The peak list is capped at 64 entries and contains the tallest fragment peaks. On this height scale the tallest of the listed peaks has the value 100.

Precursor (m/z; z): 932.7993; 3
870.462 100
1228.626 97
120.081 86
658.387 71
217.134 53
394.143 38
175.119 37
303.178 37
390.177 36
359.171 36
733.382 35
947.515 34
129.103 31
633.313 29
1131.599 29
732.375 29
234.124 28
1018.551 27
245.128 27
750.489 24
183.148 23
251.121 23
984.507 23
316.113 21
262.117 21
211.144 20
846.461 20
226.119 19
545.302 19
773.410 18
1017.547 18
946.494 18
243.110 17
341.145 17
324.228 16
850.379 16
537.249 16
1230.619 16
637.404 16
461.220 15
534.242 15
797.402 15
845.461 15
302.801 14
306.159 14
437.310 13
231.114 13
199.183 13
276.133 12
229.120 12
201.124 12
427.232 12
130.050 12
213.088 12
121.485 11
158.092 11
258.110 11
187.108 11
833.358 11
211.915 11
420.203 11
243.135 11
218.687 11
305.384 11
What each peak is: 175.119 (y1), 303.178 (y2), 545.302 (y4), 658.387 (y5), 773.410 (y6), 870.462 (y7), 984.507 (y8), 1228.626 (y10), 262.117 (b2), 390.177 (b3), 537.249 (b4), 850.379 (b7), 158.092 (y1-NH3), 833.358 (b7-NH3), 234.124 (a2), 183.148 (internal LP-CO), 211.144 (internal LP), 213.088 (internal PD), 217.134 (internal PF-CO), 231.114 (internal VM), 243.110 (internal NQ), 243.135 (internal LE), 245.128 (internal PF), 258.110 (internal EQ), 276.133 (internal FQ), 359.171 (internal PFN), 394.143 (internal MFD), 427.232 (internal ANQL), 120.081 (immonium F)
Plausible peptides:
1) NFQFANQLVMFDLPFNPDLLEQR - very strong
Elemental formula: C129H190N32O36S
Error: +0.7 ppm
Matched intensity: 59%
Bonds covered: 12 of 22
Source protein: RNA polymerase-associated protein RapA (rapA, B4F2H6)
Location: 570-592
Probably co-isolated: ANKPLLIIAEDVEGEALATLVVNNMR/3 at m/z 931.84, with 306.159 (y2), 420.203 (y3), 534.242 (y4), 633.313 (y5), 637.404 (b6), 732.375 (y6), 750.489 (b7), 845.461 (y7), 1017.547 (y9)

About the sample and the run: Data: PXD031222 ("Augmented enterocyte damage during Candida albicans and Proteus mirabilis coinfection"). Species listed for the study: Candida albicans and Proteus mirabilis HI4320. The sample: strain: HI4320; medium: KBM cell culture medium; treatment: none (unconditioned medium); time: 5 h. Enzymatic digestion was performed using trypsin. Acquisition instrument: Q Exactive HF.